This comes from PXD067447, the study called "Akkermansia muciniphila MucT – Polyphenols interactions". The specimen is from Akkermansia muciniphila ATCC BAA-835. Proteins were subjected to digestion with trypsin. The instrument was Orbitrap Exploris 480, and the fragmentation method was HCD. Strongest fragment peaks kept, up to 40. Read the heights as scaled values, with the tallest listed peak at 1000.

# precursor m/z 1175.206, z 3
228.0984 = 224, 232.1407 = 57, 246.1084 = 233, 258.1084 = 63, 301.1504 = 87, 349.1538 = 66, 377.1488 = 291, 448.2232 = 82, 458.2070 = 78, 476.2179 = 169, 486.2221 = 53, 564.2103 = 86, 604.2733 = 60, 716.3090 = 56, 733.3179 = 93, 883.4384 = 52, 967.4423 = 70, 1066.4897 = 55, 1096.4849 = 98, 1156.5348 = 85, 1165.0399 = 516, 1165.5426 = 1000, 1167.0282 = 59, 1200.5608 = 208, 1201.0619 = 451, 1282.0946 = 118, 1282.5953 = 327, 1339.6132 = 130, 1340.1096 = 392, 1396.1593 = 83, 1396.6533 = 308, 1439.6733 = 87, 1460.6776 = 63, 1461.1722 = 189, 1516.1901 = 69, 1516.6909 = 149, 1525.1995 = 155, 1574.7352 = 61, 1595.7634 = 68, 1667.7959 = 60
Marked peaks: y21(2+) isotope = 1165.5426 | y21(2+) = 1165.0399 | y22(2+) isotope = 1201.0619 | y24(2+) isotope = 1340.1096 | y23(2+) isotope = 1282.5953 | b4 = 377.1488 | b3 = 246.1084 | b3-18 = 228.0984 | y22(2+) = 1200.5608 | y26(2+) isotope = 1461.1722 | b5 = 476.2179 | y27-17(2+) isotope = 1516.6909 | y24(2+) = 1339.6132 | y23(2+) = 1282.0946 | y9 = 1096.4849 | b7 = 733.3179 | y12 = 1439.6733 | PTFCD internal = 564.2103 | y21-17(2+) = 1156.5348 | y25(2+) = 1396.1593 | a5 = 448.2232 | b5-18 = 458.2070 | y8 = 967.4423 | y27-17(2+) = 1516.1901 | y14 = 1595.7634 | a4 = 349.1538 | y26(2+) = 1460.6776 | QE internal = 258.1084 | b6 = 604.2733 | y2 = 232.1407 | QELD internal = 486.2221 | y16(2+) = 883.4384
Proposed sequence: SSAMVQELDYAPTFCDVAGVNTKENMNTFQGR (90%)
PTMs: none
Chemical formula: C149H231N41O52S3
Calculated mass: 3522.5854 Da
Protein: Sulfatase (Amuc_1033, B2UQX4)
Protein positions: 431-462
Precursor neutral mass: 3522.596 Da